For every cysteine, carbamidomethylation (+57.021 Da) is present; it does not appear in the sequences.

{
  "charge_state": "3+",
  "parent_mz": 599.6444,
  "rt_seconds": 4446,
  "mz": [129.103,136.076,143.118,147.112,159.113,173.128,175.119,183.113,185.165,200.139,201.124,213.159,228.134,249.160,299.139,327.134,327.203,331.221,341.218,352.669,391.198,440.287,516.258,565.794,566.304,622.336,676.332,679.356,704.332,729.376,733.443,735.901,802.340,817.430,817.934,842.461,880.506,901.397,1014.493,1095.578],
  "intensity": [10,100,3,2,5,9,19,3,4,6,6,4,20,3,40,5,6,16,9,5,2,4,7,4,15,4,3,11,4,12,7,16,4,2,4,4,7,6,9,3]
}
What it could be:
  YYLNLVLVDEEDRR (99%)
Mods: none
Elemental formula: C80H125N21O26
Calculated monoisotopic mass: 1795.9105 Da
Explained intensity: 77%
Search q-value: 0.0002
Order not fixed by the main ion series: L7-D9, E10-D12
Explained peaks: y1 175.119 | y2 331.221 | y5 704.332 | y5^2 352.669 | y8^2 516.258 | y9^2 565.794 | y10^2 622.336 | y11^2 679.356 | y12^2 735.901 | y13^2 817.430 | b2 327.134 | y6-17 802.340 | y7-17 901.397 | y8-17 1014.493 | a2 299.139 | LV-28 internal 185.165 | LN-28 internal 200.139 | LV internal 213.159 | LN internal 228.134 | NLV internal 327.203 | LNL internal 341.218 | YLN internal 391.198 | LNLV internal 440.287 | imm. Y 136.076 | y13^2 M+1 817.934

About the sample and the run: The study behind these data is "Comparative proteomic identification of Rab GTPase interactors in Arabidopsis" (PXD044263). Source organism: Arabidopsis thaliana. Recorded for this sample: strain: Col-0; material: roots; treatment: naphthyl acetic acid; dose: 5 µM; time: 3 days after treatment (17 days growth); medium: 0.3x Murashige and Skoog, 1% sucrose, liquid; extract: anti-GFP co-immunoprecipitation of crosslinked microsomes. The protease here was trypsin. Measurements were performed with Q Exactive as the instrument.